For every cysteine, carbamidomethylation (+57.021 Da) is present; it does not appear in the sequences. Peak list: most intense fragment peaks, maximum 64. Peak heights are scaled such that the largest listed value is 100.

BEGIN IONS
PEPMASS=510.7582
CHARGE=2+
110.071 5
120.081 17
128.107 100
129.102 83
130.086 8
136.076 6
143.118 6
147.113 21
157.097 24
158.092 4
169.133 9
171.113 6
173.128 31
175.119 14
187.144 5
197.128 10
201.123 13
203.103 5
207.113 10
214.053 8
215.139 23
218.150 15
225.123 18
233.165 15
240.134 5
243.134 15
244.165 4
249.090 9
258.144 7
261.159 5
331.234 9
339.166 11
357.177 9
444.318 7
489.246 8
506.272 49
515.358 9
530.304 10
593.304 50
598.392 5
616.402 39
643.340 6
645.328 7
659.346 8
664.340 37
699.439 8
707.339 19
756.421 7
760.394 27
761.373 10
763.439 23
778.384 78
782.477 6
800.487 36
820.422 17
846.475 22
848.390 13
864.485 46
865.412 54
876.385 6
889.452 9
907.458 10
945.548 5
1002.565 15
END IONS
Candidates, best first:
1) [+42.0106]-LSNASPSFR | fairly high
Formula: C44H69N13O15
Precursor error: -1.7 ppm
Matched intensity: 43%
Stretches of unproven order: P6-F8
Peak annotations: imm. F at 120.08, a(1) at 128.11, y(1)-NH3 at 158.09, y(1) at 175.12, a(2) at 215.14, b(2)-H2O at 225.12, b(2) at 243.13, b(3)-H2O at 339.17, b(3) at 357.18, y(4)-NH3 at 489.25, y(4) at 506.27, y(5) at 593.30, y(6) at 664.34, y(7) at 778.38, y(8)-NH3 at 848.39, y(8) at 865.41

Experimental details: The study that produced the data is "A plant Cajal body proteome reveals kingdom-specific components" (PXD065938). organism=Nicotiana benthamiana. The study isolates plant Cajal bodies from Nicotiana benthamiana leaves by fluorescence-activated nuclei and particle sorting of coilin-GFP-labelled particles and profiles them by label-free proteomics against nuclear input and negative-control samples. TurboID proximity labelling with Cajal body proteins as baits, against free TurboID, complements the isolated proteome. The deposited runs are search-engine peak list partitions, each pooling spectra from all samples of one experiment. Conditions of this sample: material: leaf nuclear fractions and isolated Cajal bodies; extract: fluorescence-activated sorted nuclei and particles, crosslink reversed; method: label-free, Orbitrap Exploris 480, top20 HCD; pooled peak list. Proteolytic enzyme: trypsin. Fragments with a clear isotope pattern were recalculated as singly charged ions.